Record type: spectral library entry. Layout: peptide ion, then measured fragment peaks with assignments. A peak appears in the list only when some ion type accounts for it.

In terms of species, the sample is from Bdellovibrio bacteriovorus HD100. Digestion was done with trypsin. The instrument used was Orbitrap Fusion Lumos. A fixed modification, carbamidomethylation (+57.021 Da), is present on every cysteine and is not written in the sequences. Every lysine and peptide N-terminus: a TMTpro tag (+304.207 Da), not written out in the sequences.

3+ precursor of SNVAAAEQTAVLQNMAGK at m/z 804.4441
```text
305.213 57 (intact tag)
451.318 97 (y1)
508.341 81 (y2)
579.377 100 (y3)
676.393 61 (b4)
710.419 35 (y4)
747.431 85 (b5)
818.467 94 (b6)
824.462 34 (y5)
935.493 32 (y6-17)
947.510 84 (b7)
```
Posterior probability: 0.99

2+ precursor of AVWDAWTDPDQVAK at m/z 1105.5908
```text
341.144 9 (PDQ internal)
348.257 10 (a1)
376.252 36 (b1)
451.320 48 (y1)
475.318 51 (b2)
522.357 37 (y2)
621.427 12 (y3)
661.399 23 (b3)
732.459 8 (y4-17)
749.482 25 (y4)
776.425 58 (b4)
847.463 41 (b5)
961.562 100 (y6)
1033.544 20 (b6)
1076.591 12 (y7)
1134.588 15 (b7)
1177.640 16 (y8)
1249.616 57 (b8)
1363.713 15 (y9)
1434.752 16 (y10)
1461.694 14 (b10)
1688.823 9 (b12)
```
Posterior probability: 0.99

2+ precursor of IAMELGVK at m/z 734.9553
```text
261.089 3 (ME internal)
305.214 38 (intact tag)
332.126 3 (AME internal)
390.303 50 (a1)
418.298 100 (b1)
451.319 90 (y1)
461.341 3 (a2)
489.335 55 (b2)
550.387 21 (y2)
592.381 6 (a3)
607.409 79 (y3)
620.375 41 (b3)
720.492 43 (y4)
721.422 12 (a4)
725.947 10 (p-18^2)
749.417 89 (b4)
831.528 6 (y5-18)
834.507 6 (a5)
849.533 28 (y5)
862.501 55 (b5)
919.522 51 (b6)
980.575 29 (y6)
990.597 10 (a7)
1018.589 46 (b7)
1051.612 62 (y7)
```
Posterior probability: 0.99